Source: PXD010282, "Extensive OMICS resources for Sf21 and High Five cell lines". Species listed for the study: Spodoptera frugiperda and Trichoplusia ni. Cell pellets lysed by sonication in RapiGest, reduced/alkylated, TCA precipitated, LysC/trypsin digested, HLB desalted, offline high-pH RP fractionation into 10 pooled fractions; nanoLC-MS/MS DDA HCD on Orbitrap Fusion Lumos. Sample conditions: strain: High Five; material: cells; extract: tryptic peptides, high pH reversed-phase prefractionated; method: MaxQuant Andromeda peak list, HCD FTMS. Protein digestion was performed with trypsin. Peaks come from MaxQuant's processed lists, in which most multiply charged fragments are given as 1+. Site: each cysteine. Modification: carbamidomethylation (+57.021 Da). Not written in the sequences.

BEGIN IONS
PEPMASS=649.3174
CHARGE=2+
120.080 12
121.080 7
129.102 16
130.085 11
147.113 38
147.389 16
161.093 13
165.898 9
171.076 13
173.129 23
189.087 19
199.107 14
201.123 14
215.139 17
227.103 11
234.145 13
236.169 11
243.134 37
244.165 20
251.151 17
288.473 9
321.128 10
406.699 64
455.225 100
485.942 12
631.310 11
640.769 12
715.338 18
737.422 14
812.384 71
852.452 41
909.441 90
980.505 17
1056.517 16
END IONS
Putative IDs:
1. TSEQDAATFLSK: 0.99
Mods: none
Calculated mass: 1296.6198 Da
Error: +0.4 ppm
Matched intensity: 25%
Protein: Uncharacterized protein LOC113500100 (LOC113500100, A0A7E5W8P0)
Location: 232-243
Taxon: Trichoplusia ni
Measured neutral mass: 1296.620 Da
Peak assignments: Imm-F (120.080), y1-H2O (129.102), y1-NH3 (130.085), y1 (147.113), a2 (161.093), b2-H2O (171.076), b2 (189.087), y2 (234.145), y7 (737.422), y8 (852.452), y9 (980.505)